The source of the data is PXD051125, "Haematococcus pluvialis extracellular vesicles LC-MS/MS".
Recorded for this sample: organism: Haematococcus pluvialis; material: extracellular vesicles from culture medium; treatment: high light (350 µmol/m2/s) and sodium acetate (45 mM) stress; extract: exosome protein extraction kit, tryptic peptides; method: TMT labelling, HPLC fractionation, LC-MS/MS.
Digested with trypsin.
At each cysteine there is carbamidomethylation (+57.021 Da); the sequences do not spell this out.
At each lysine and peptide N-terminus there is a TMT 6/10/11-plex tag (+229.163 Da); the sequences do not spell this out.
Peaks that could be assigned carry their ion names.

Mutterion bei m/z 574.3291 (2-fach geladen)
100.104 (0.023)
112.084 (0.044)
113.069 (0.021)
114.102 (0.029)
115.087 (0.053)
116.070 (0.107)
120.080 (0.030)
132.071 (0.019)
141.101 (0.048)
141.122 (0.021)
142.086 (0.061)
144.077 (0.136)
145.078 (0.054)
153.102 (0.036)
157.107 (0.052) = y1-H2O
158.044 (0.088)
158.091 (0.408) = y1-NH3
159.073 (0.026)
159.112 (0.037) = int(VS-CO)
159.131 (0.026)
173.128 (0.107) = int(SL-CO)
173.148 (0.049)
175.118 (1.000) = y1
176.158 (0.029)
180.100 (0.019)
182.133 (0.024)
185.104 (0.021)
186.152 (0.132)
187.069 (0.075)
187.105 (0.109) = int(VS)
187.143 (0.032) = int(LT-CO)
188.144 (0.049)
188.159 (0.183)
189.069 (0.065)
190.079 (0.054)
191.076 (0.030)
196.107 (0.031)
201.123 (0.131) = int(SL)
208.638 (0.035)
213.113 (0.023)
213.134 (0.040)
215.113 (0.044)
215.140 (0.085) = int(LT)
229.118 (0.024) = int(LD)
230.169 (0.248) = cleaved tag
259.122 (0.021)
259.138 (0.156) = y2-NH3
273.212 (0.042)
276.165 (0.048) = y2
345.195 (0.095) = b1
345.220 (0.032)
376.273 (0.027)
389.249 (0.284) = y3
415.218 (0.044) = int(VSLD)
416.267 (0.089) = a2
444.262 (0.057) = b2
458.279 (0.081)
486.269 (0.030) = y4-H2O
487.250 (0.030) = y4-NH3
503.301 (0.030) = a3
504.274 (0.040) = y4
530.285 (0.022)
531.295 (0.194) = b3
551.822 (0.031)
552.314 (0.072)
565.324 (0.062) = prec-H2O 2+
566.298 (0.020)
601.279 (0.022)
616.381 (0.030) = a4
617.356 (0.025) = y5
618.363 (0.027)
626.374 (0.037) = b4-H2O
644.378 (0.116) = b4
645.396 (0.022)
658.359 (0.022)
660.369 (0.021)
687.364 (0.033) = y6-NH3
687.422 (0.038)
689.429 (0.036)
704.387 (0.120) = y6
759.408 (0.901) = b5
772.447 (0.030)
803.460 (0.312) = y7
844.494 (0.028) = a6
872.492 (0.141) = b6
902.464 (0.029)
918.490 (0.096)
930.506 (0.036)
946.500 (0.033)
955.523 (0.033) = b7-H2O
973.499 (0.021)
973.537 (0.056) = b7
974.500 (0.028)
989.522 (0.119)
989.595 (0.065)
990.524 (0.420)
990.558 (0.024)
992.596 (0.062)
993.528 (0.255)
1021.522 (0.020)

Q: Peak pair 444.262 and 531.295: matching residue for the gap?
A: It works out to 87.033, which fits serine (S) (residue mass 87.032).

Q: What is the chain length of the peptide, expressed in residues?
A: Length: 8 residues.

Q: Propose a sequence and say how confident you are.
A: DVSLDLTR [99%]

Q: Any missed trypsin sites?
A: Zero missed sites.

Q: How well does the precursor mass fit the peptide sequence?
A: m/z (calc) = 574.3296; error = -1.0 ppm.